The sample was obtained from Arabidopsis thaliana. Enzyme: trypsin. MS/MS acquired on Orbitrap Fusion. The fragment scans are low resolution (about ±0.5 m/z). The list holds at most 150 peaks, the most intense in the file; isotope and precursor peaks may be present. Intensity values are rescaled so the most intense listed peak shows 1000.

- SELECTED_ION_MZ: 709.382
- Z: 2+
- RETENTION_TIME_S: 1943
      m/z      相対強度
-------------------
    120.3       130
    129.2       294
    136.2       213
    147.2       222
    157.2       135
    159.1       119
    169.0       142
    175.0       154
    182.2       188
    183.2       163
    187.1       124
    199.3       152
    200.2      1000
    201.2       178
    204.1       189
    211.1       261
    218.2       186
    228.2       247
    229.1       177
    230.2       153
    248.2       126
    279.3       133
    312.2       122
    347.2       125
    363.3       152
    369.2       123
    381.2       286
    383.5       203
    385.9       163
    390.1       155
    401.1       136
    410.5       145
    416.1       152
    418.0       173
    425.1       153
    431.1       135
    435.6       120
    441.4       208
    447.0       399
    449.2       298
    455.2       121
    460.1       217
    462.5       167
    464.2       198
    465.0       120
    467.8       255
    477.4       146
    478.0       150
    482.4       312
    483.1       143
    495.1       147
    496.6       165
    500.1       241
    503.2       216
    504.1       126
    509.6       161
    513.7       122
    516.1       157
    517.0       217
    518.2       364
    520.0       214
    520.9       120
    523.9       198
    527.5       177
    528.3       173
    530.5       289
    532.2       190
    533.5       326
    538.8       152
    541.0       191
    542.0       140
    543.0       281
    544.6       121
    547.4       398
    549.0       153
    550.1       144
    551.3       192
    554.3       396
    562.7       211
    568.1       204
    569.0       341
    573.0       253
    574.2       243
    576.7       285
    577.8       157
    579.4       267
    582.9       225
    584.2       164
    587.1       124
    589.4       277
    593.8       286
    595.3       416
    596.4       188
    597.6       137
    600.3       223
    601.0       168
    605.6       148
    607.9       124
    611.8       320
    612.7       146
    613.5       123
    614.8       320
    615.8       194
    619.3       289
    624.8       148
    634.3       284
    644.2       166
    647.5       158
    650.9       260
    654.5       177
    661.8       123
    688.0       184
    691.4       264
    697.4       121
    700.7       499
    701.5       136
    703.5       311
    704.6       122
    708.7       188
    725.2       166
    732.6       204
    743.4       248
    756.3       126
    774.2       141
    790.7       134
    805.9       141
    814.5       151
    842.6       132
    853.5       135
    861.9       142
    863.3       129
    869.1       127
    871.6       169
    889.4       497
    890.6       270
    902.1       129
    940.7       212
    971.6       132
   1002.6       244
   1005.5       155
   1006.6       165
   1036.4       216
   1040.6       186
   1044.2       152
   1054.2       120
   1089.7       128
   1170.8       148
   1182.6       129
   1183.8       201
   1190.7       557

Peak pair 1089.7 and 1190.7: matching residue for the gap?
Gap of 101.0 observed, consistent with residue mass 101.0 for threonine (T).

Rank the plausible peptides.
1. QVTSLGEGVSLEAK: 98%

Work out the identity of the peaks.
129.2: y1-H2O+
147.2: y1+
200.2: a2+
211.1: b2-NH3+
218.2: y2+
228.2: b2+
312.2: b3-NH3+
347.2: y3+
416.1: b4+
547.4: y5+
697.4: b7-H2O+
700.7: precursor-H2O++
703.5: y7+
704.6: y7+ M+1
853.5: b9-H2O+
871.6: b9+
889.4: y9+
890.6: y9+ M+1
1002.6: y10+
1089.7: y11+
1190.7: y12+